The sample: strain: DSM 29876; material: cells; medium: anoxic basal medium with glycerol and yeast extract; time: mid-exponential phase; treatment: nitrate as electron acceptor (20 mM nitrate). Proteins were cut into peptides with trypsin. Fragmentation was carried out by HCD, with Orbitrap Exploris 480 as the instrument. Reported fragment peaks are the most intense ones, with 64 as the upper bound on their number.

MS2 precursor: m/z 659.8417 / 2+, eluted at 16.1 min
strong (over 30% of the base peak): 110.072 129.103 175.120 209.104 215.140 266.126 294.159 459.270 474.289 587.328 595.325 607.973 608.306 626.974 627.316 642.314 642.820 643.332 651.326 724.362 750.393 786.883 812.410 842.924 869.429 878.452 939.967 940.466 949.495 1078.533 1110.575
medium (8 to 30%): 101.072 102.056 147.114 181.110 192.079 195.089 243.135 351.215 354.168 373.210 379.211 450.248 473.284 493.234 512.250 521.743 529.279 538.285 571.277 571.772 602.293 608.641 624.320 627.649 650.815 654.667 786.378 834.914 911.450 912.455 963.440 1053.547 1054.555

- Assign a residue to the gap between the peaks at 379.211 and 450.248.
  The gap is 71.037, which matches alanine (A), residue mass 71.037.

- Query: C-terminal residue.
  The residue is arginine (R).

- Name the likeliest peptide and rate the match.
  1. AHGIAGPWPAGER (confident)

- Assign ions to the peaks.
  - 175.120: y1
- 529.279: y5
- 812.410: y7
- 869.429: y8
- 940.466: y9
- 1053.547: y10
- 1110.575: y11
- 624.320: y12²⁺
- 209.104: b2
- 266.126: b3
- 379.211: b4
- 450.248: b5
- 512.250: y5-NH3
- 181.110: a2
- 351.215: a4
- 651.326: parent-NH3²⁺
- 102.056: Imm-E
- 110.072: Imm-H
- 1054.555: y10 iso1